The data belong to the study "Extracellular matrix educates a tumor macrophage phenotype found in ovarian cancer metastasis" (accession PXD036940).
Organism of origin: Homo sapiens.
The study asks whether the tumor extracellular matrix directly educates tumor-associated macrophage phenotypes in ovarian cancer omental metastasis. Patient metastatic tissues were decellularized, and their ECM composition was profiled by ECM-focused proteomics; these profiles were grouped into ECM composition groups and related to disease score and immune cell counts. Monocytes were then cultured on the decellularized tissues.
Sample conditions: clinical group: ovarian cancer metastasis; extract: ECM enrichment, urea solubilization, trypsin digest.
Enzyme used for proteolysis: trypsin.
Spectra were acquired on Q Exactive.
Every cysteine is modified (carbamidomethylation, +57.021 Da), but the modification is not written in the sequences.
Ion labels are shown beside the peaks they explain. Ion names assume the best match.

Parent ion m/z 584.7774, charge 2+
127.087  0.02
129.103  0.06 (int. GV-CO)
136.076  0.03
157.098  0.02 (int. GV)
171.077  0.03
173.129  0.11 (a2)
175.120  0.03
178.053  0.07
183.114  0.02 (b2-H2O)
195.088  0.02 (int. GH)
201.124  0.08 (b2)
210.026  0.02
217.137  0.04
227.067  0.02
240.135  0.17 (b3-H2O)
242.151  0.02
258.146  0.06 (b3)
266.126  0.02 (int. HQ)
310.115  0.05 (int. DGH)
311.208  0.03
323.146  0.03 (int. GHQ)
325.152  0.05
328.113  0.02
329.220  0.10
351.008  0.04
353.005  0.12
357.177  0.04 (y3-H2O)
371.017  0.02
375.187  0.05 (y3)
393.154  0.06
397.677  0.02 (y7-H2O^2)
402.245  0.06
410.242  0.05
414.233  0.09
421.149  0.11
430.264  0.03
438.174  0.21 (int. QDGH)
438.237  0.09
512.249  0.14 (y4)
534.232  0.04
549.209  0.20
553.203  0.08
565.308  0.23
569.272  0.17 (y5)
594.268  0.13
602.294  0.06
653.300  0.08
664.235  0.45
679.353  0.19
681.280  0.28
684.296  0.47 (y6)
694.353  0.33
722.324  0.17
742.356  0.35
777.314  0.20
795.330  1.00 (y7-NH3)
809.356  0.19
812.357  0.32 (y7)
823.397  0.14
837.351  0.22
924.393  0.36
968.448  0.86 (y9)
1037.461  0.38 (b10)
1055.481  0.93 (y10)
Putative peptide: LSGVQDGHQDI
Est. probability: 90%
Other candidates: -
Mods: none
Formula: C48H77N15O19
Calculated mass: 1167.5520 Da
Bonds covered: 9 of 10
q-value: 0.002
Protein match: Collagen alpha-1(XVIII) chain (COL18A1, P39060)
Residues: 540-550
Species: Homo sapiens